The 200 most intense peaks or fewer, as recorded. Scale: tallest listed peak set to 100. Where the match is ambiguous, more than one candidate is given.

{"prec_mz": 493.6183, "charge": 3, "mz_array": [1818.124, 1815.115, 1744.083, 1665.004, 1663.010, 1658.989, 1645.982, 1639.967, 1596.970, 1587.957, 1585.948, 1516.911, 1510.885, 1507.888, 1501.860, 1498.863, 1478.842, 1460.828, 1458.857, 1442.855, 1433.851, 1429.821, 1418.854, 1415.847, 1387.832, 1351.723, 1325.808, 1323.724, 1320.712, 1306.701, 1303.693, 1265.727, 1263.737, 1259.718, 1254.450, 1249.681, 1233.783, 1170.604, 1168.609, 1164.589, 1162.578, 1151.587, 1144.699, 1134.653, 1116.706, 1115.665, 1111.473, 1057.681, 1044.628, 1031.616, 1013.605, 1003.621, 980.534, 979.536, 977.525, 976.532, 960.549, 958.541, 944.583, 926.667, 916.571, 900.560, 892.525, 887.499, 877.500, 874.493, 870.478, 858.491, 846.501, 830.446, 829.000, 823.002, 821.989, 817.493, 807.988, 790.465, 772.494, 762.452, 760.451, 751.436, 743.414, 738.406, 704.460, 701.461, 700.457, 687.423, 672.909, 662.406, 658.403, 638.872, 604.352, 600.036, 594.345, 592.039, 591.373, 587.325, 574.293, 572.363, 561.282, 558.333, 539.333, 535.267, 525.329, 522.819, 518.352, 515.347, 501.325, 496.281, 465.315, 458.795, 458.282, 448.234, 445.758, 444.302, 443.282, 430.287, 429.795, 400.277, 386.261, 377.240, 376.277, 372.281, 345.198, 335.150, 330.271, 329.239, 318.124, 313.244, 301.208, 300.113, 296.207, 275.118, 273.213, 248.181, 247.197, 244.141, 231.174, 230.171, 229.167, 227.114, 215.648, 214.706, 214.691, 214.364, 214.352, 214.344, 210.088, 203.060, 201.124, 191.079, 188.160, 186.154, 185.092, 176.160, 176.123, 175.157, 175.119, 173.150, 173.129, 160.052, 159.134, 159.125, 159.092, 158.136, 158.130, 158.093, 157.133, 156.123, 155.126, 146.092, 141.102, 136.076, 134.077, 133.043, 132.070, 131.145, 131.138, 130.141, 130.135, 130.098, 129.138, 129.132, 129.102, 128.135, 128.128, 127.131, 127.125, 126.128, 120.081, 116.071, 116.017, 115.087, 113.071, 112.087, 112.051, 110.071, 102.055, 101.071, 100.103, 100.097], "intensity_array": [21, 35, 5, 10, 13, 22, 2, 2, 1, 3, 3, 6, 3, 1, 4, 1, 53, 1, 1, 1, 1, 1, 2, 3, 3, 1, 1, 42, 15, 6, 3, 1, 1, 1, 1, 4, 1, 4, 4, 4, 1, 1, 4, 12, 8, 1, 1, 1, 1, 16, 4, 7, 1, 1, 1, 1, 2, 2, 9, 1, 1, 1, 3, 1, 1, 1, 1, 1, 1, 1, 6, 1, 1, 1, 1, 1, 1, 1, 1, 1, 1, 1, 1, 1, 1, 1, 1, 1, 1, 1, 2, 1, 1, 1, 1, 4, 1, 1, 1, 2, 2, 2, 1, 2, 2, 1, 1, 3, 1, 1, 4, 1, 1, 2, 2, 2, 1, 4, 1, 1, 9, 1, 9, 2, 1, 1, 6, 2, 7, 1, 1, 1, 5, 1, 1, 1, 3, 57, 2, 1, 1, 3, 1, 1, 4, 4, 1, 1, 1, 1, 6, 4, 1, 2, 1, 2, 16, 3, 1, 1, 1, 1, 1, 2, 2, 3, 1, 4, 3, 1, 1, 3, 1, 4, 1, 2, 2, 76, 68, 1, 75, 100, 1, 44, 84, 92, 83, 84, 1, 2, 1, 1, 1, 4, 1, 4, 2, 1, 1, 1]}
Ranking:
1) (tmt)-DIEK(tmt)SIC(cam)R, probability 99%
PTMs: a TMT 6/10/11-plex tag on the N-terminus, a TMT 6/10/11-plex tag on K4 and carbamidomethylation on C7
Calculated monoisotopic mass: 1477.8328 Da
Intensity explained: 70%
Cleavages seen: 7 of 7
Protein: Annexin A11 (ANXA11, P50995)
Organism: Homo sapiens
Precursor neutral mass: 1477.833 Da
Order not shown by the fragments: none
Ions assigned:
* 102.055 = E immonium
* 112.087 = R-NH3 immonium
* 126.128 = reporter ion
* 127.125 = reporter ion
* 127.131 = reporter ion
* 128.128 = reporter ion
* 128.135 = reporter ion
* 129.132 = reporter ion
* 129.138 = reporter ion
* 130.135 = reporter ion
* 130.141 = reporter ion
* 131.138 = reporter ion
* 131.145 = reporter ion
* 133.043 = C(cam) immonium
* 158.093 = y(1)-NH3
* 175.119 = y(1)
* 176.123 = y(1) isotope
* 230.171 = cleaved tag
* 231.174 = cleaved tag isotope
* 318.124 = y(2)-NH3
* 335.150 = y(2)
* 345.198 = b(1)
* 430.287 = a(2)
* 448.234 = y(3)
* 458.282 = b(2)
* 535.267 = y(4)
* 587.325 = b(3)
* 892.525 = y(5)
* 944.583 = b(4)
* 1003.621 = a(5)
* 1013.605 = b(5)-H2O
* 1031.616 = b(5)
* 1116.706 = a(6)
* 1134.653 = y(7)
* 1144.699 = b(6)
* 1478.842 = prec

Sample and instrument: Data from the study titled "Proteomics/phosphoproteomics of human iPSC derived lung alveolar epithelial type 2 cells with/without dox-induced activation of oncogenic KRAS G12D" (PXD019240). The sample derives from Homo sapiens. Sample details: strain: iPSC line with NKX2-1 GFP and SFTPC tdTomato reporters; material: iPSC-derived alveolar epithelial type 2 cells; genotype: doxycycline-inducible KRAS G12D in AAVS1; extract: whole proteome; tmt mix: doxycycline vs vehicle. Peptides were generated by digestion with trypsin. Instrument of acquisition: Q Exactive HF-X. Charge deconvolution was applied to those fragments whose charge was readable.